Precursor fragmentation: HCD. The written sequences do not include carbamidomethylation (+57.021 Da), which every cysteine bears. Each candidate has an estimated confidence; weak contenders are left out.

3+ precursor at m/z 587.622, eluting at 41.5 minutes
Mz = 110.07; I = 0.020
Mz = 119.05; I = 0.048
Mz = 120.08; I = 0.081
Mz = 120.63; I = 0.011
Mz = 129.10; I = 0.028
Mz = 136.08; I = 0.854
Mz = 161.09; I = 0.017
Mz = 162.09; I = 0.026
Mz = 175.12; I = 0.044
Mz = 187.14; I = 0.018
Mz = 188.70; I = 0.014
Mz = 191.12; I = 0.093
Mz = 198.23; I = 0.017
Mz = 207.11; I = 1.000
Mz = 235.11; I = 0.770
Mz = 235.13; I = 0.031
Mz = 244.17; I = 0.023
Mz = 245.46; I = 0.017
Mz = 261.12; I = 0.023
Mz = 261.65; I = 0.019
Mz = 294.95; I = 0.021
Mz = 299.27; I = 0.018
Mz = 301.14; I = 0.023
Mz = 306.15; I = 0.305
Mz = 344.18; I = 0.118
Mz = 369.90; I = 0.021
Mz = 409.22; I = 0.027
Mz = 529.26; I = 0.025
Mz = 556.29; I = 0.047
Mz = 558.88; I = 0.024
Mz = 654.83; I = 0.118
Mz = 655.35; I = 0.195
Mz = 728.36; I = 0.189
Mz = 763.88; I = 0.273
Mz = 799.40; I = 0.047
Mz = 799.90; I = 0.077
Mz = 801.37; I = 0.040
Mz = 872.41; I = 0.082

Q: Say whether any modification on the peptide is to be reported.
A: No, nothing to report.

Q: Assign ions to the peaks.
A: 175.12 y1, 409.22 y3, 556.29 y4, 655.35 y5, 654.83 y11(2+), 728.36 y12(2+), 763.88 y13(2+), 799.40 y14(2+), 235.11 b2, 306.15 b3, 207.11 a2, 120.08 immonium F, 136.08 immonium Y, 799.90 y14(2+)+i

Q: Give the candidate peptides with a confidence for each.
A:
1. YAAFGNRPNDVFAYR (prob. 0.99)

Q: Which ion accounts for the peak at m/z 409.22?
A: m/z 409.22 is assigned as y3, that is, the last 3 residues (AYR), charge 1+.